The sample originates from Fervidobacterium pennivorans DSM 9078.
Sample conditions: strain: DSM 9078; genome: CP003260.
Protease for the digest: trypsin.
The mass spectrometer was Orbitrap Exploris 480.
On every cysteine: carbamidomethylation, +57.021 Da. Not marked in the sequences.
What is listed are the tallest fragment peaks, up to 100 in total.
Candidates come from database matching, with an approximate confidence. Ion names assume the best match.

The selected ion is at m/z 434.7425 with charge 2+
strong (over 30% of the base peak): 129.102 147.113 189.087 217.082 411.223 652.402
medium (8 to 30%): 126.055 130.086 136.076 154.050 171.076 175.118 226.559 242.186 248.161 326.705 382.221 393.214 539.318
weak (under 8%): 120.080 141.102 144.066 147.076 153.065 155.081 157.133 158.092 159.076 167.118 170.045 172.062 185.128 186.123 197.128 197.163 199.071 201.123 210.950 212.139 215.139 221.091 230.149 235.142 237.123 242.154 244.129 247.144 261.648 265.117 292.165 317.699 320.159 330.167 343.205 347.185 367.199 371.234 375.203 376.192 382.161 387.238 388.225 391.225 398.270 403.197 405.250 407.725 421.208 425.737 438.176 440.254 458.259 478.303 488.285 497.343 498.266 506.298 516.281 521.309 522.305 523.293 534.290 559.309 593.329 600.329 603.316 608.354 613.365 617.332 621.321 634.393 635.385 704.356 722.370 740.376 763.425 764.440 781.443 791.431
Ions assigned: 147.113: y1 +K, 248.161: y2 +T, 411.223: y3 +Y, 539.318: y4 +K, 652.402: y5 +L, 326.705: y5^2+, 781.443: y6 +E, 391.225: y6^2+, 217.082: b2 +SE, 330.167: b3 +L, 458.259: b4 +K, 621.321: b5 +Y, 722.370: b6 +T, 129.102: y1-18, 130.086: y1-17, 230.149: y2-18, 393.214: y3-18, 521.309: y4-18, 261.648: y4-17^2+, 634.393: y5-18, 317.699: y5-18^2+, 382.221: y6-18^2+, 199.071: b2-18, 440.254: b4-18, 603.316: b5-18, 704.356: b6-18, 189.087: a2, 593.329: a5, 425.737: precursor-18^2+, 237.123: int. YT-28, 242.186: int. LK, 265.117: int. YT, 292.165: int. KY, 405.250: int. LKY, 506.298: int. LKYT, 534.290: int. ELKY, 136.076: immonium Y
Peptide: SELKYTK (very strong)
Mods: none
Precursor mass error: +0.3 ppm
Matched intensity: 75%
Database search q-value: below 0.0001
Peptide ends: one end was not made by the enzyme